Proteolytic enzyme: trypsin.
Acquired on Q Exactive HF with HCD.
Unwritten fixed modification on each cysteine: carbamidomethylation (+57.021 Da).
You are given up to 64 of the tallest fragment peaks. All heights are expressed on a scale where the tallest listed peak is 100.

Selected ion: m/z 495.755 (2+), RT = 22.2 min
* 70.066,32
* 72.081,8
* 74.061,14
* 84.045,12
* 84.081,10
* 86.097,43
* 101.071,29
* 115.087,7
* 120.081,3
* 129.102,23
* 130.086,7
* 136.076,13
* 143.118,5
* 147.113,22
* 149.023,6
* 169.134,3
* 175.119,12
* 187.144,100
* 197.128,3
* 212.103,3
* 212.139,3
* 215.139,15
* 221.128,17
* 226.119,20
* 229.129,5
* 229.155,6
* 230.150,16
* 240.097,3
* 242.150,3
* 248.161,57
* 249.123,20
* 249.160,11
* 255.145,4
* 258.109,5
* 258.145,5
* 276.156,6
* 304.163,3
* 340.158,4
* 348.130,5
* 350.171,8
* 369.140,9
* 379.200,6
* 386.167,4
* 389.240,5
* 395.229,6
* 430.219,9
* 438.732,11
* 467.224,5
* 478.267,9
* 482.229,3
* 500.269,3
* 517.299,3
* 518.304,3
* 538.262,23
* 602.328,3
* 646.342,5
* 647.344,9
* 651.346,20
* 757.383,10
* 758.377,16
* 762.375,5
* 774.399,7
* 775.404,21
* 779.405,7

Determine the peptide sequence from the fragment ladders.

The precursor m/z of 495.755 at charge 2+ translates to a neutral mass of 989.495 Da.

In the y series, reading runs from the C-terminus and begins at water plus a proton (19.018):
y1 175.119: +156.101 = R
y2 304.163: +129.044 = E
y3 467.224: +163.061 = Y
y4 538.262: +71.038 = A
y5 651.346: +113.084 = L/I
y6 779.405: +128.059 = Q
Whole peptide (MH+) minus the last y ion: 211.10 = a gap (could be N + P, in either order)

Stepping through the b ions from the N-terminus, beginning from a proton (1.007):
b ion 212.103: +211.096 = a gap (could be N + P, in either order)
b ion 340.158: +128.055 = Q

That gives [211.096]QLAYER; these steps do not settle the rest. Each L may be isoleucine.

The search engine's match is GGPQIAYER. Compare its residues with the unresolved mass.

Gap 211.096 -> GGP (211.096)
Whole peptide: calculated 989.493 Da, measured 989.495.

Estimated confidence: 99%
Annotation:
175.119 → y1
304.163 → y2
467.224 → y3
538.262 → y4
651.346 → y5
779.405 → y6
438.732 → y7 2+
212.103 → b3
340.158 → b4
762.375 → y6-NH3
430.219 → y7-NH3 2+
70.066 → imm P
84.045 → imm E-H2O
86.097 → imm L/I
101.071 → imm Q
136.076 → imm Y